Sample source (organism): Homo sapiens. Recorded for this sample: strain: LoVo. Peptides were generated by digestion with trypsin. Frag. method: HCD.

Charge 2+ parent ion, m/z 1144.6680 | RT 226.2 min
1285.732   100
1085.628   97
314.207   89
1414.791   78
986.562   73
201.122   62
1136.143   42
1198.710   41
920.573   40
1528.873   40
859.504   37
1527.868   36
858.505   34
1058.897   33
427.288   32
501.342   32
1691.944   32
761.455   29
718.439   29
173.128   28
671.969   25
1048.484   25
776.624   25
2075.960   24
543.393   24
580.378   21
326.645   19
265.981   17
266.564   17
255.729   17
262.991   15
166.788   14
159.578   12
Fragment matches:
- a2+, 173.13
- b2+, 201.12
- b3+, 314.21
- b4+, 427.29
- y4+, 501.34
- b5-H2O+, 580.38
- b6+, 761.46
- y7+, 858.51
- y8+, 986.56
- y9+, 1085.63
- precursor-NH3++, 1136.14
- y10+, 1198.71
- y11+, 1285.73
- y12+, 1414.79
- y13+, 1527.87
- y13+ iso1, 1528.87
Proposed peptide: TVIIK(+43.01)YLESLVQTQQQLIK, 0.99
Mass error: +2.8 ppm
Backbone bonds with an ion: 11 of 18
Residues the ladder does not order: T1-V2, K5-Y6, T13-Q15, Q16-K19